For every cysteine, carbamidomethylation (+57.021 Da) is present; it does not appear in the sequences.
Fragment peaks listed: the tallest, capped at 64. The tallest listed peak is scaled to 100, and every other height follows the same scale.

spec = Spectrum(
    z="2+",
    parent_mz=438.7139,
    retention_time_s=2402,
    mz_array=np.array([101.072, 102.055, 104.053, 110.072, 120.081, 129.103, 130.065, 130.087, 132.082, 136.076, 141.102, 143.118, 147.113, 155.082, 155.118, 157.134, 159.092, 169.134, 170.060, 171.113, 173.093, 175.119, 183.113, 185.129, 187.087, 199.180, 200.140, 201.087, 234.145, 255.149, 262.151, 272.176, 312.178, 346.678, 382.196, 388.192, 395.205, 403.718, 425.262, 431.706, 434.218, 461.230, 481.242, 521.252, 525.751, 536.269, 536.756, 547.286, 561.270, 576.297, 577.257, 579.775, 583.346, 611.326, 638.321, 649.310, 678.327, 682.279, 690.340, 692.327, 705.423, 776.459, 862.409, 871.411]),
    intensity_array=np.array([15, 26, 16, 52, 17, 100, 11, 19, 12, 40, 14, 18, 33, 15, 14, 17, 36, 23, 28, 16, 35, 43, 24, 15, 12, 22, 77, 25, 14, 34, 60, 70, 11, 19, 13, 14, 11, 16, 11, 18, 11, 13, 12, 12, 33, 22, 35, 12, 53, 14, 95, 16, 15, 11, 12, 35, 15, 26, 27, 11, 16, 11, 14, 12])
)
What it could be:
* WIAEDSR - 99%
Mods: none
Monoisotopic mass: 875.4137 Da
Precursor mass error: -0.6 ppm
Intensity explained: 22%
Backbone bonds with an ion: 4 of 6
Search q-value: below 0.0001
Source protein: EKC/KEOPS complex subunit Lage3 (Lage3, Q9CR70)
Residues: 113-119
Species: Mus musculus
Residues whose order the peaks leave open: A3-D5
Assignments:
577.257 → y5
272.176 → a2
262.151 → y2
175.119 → y1
159.092 → imm. W
690.340 → y6
102.055 → imm. E

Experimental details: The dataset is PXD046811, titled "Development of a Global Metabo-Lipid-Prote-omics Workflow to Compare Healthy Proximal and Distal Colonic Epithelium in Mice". The biological source of the sample is Mus musculus. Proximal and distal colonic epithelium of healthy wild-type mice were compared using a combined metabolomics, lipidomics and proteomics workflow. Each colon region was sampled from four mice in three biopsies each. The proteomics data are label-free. Conditions of this sample: genotype: wild type; health: healthy. The protein sample was treated with trypsin for digestion. The instrument was Q Exactive HF-X, and the fragmentation method was HCD.